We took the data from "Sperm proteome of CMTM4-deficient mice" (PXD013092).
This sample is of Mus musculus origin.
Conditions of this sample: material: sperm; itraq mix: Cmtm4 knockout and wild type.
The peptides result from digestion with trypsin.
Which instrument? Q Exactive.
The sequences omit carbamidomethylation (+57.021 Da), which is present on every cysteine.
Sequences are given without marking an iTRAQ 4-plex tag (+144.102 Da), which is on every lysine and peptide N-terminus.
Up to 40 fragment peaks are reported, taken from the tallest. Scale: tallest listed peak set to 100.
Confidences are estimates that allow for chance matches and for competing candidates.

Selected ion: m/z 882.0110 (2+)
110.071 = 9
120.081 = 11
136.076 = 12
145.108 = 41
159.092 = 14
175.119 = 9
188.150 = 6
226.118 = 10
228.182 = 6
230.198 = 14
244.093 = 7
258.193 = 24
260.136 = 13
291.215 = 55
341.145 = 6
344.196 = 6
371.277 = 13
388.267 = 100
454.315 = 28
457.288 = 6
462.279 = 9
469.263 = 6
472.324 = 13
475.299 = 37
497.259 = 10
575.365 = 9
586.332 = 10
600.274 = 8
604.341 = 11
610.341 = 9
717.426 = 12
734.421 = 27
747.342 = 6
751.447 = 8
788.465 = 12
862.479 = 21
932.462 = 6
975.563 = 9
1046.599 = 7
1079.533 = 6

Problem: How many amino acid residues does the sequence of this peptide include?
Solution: Residues: 13.

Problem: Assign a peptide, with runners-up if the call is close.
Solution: ILTFDQLALESPK
Estimated confidence: 99%

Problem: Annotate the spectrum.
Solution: 291.215 = y1, 388.267 = y2, 475.299 = y3, 604.341 = y4, 717.426 = y5, 788.465 = y6, 258.193 = b1, 371.277 = b2, 472.324 = b3, 734.421 = b5, 862.479 = b6, 975.563 = b7, 1046.599 = b8, 457.288 = y3-H2O, 586.332 = y4-H2O, 454.315 = b3-H2O, 230.198 = a1, 244.093 = internal DQ, 120.081 = imm(F), 145.108 = tag ion

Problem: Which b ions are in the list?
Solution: b1, b2, b3, b5, b6, b7 and b8.